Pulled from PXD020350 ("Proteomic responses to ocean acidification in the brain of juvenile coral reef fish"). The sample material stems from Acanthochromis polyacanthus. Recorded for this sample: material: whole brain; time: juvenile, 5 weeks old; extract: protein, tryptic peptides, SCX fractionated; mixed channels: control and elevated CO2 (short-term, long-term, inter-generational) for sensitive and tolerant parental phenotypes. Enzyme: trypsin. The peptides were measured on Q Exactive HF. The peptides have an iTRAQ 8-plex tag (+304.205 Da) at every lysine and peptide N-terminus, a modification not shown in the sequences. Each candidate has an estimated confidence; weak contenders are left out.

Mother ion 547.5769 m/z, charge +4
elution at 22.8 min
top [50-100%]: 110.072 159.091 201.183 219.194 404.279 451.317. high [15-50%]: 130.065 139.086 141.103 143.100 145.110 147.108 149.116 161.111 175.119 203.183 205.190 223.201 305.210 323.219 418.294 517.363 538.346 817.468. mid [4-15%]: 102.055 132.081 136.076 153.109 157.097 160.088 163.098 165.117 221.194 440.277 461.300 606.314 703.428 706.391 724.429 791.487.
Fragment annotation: 451.317 -> y1 +K | 538.346 -> y2 +S | 724.429 -> y3 +W | 404.279 -> b1 +V | 517.363 -> b2 +I | 703.428 -> b4 +AD | 817.468 -> b5 +N | 159.091 -> imm W | 305.210 -> whole tag
Peptide call: VIADNVKDWSK
Chance of being right: 99%
Competing matches: none
PTMs: only the fixed ones | Error: -1.9 ppm | Matched intensity: 29% | Order not shown by the fragments: A3-D4, V6-D8